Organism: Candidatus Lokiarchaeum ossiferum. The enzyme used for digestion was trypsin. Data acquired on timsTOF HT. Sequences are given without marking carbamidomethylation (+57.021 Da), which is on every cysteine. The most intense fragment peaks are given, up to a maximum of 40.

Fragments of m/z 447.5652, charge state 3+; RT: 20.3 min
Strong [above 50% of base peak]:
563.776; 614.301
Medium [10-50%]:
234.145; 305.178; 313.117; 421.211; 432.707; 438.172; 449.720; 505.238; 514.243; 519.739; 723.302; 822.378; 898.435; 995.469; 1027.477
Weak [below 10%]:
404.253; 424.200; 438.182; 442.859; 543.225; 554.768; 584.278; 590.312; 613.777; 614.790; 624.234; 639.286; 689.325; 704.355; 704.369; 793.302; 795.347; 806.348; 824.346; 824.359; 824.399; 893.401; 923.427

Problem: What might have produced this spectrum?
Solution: LTVEGHNDAVASK
Match confidence: almost certain, 99%
Alternatives: nothing close

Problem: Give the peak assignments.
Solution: y2 234.15; y3 305.18; y4 404.25; y8(2+) 421.21; int. EGHN 438.17; y9(2+) 449.72; y10-H2O(2+) 505.24; y10(2+) 514.24; y11-H2O(2+) 554.77; y11(2+) 563.78; y6 590.31; y12(2+) 614.30; y7 704.36; y9 898.44; y10 1027.48

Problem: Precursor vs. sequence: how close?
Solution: The expected m/z is 447.5650, making the error +0.4 ppm.

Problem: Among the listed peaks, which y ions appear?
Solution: y2, y3, y4, y6, y7, y8, y9, y10, y11 and y12.

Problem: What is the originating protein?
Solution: Phosphoglucomutase/phosphomannomutase (NEF87_004644, A0ABY6I0Y3), residues 449 to 461.

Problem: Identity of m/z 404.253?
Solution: The peak at m/z 404.253 is y4: the last 4 residues (VASK), charge 1+.